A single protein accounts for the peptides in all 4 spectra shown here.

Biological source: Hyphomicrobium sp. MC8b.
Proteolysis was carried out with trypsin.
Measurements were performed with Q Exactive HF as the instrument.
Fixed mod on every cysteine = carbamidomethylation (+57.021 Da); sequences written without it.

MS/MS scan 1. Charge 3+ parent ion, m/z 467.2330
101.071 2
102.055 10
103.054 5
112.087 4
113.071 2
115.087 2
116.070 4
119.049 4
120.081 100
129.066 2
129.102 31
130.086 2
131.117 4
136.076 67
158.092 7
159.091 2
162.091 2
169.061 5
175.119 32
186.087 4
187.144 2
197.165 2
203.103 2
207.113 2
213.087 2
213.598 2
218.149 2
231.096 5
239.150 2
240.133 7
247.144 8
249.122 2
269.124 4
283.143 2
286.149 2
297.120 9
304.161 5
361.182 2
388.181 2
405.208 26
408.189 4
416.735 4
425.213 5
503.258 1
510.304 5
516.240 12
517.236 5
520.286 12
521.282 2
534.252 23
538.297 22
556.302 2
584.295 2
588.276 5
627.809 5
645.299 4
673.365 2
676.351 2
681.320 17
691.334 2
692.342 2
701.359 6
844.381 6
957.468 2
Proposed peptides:
1. EGQKIYFETER - near certain
Identified fragments:
Imm-F: 120.081
Imm-Y: 136.076
y1: 175.119
y3: 405.208
y4: 534.252
b5-H2O: 538.297
y5: 681.320
y4-H2O: 516.240
a1: 102.055
b3-H2O: 297.120
y1-NH3: 158.092
y6: 844.381
b6-H2O: 701.359
b2-H2O: 169.061
internal ET: 231.096
b4-H2O: 425.213
y2: 304.161
internal GQ: 186.087
Imm-R-NH3: 112.087
Imm-Q: 101.071
y3-NH3: 388.181
internal ET-H2O: 213.087
internal ET-CO: 203.103
y2-H2O: 286.149
b5: 556.302
y7: 957.468

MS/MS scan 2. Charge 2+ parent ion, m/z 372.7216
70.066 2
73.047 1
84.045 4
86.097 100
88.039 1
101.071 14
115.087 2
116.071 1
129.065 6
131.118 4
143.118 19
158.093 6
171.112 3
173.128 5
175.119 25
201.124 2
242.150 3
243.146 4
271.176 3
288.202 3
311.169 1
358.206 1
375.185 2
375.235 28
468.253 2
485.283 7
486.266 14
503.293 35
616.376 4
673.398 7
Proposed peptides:
1. AGLQSLR - near certain
Identified fragments:
Imm-L/I: 86.097
y4: 503.293
y3: 375.235
y1: 175.119
internal GL-CO: 143.118
a2: 101.071
y4-NH3: 486.266
y4-H2O: 485.283
y6: 673.398
b2: 129.065
y1-NH3: 158.093
internal SL-CO: 173.128
Imm-Q-NH3: 84.045
y5: 616.376
y4-H2O 2+: 243.146
y2: 288.202
internal GL: 171.112
b3: 242.150
y2-NH3: 271.176
internal SL: 201.124
y3-NH3: 358.206

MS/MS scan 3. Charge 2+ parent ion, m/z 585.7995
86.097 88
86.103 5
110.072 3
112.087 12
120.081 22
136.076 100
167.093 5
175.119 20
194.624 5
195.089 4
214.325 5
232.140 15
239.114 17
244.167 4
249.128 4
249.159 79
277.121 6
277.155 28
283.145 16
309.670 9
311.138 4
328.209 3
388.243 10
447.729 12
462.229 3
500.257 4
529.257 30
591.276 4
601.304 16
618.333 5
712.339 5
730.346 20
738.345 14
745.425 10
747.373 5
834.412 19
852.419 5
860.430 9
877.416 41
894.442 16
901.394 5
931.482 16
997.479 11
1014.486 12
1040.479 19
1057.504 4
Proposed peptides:
1. IYFETERGR - near certain
Identified fragments:
Imm-Y: 136.076
Imm-L/I: 86.097
a2: 249.159
y7-NH3: 877.416
y8 2+: 529.257
b2: 277.155
Imm-F: 120.081
y1: 175.119
y6-NH3: 730.346
y8-NH3: 1040.479
y7: 894.442
y5-NH3: 601.304
internal YF-CO: 283.145
y2: 232.140
y7 2+: 447.729
Imm-R-NH3: 112.087
y3: 388.243
y5 2+: 309.670
y5: 618.333
y6: 747.373
internal YF: 311.138
y4-NH3: 500.257
y8: 1057.504

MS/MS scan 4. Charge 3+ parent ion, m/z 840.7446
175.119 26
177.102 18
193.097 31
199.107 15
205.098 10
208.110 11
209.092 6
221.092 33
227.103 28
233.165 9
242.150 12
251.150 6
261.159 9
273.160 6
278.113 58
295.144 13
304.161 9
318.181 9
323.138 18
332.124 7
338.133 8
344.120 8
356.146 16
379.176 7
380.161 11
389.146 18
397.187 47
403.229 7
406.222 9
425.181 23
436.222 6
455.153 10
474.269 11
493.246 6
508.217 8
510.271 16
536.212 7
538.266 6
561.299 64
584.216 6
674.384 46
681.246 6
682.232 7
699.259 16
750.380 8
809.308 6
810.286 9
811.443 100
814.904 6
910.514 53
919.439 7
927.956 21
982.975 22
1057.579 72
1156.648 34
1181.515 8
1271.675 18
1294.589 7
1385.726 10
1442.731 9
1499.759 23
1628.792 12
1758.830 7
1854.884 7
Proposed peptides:
1. GYGFIQPEEGGNDVFVHISAVER - near certain
Identified fragments:
y7: 811.443
y9: 1057.579
y5: 561.299
b3: 278.113
y8: 910.514
a4: 397.187
y6: 674.384
y10: 1156.648
b2: 221.092
a2: 193.097
internal PE: 227.103
y1: 175.119
b4: 425.181
y14: 1499.759
y18-H2O 2+: 982.975
y17 2+: 927.956
internal GF-CO: 177.102
y11: 1271.675
internal PEE: 356.146
a5: 510.271
internal PE-CO: 199.107
y15: 1628.792
internal IQ: 242.150
y4: 474.269
y12: 1385.726
internal GF: 205.098
y7 2+: 406.222
y13: 1442.731
internal GFI: 318.181
internal FI-CO: 233.165
y2: 304.161
internal FI: 261.159
internal PEE-H2O: 338.133
internal GGND: 344.120
y14 2+: 750.380
y3: 403.229
y17-NH3 2+: 919.439
y17: 1854.884
b5: 538.266
internal PE-H2O: 209.092
y15 2+: 814.904
internal HI: 251.150

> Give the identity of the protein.
Cold-shock DNA-binding protein family (SAMN04488557_2673, A0A1I7NPY7, Hyphomicrobium facile).

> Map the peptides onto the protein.
GYGFIQPEEGGNDVFVHISAVER (14-36), AGLQSLR (37-43), EGQKIYFETER (44-54), IYFETERGR (48-56).

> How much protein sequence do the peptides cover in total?
A total of 43 of 68 residues (63%).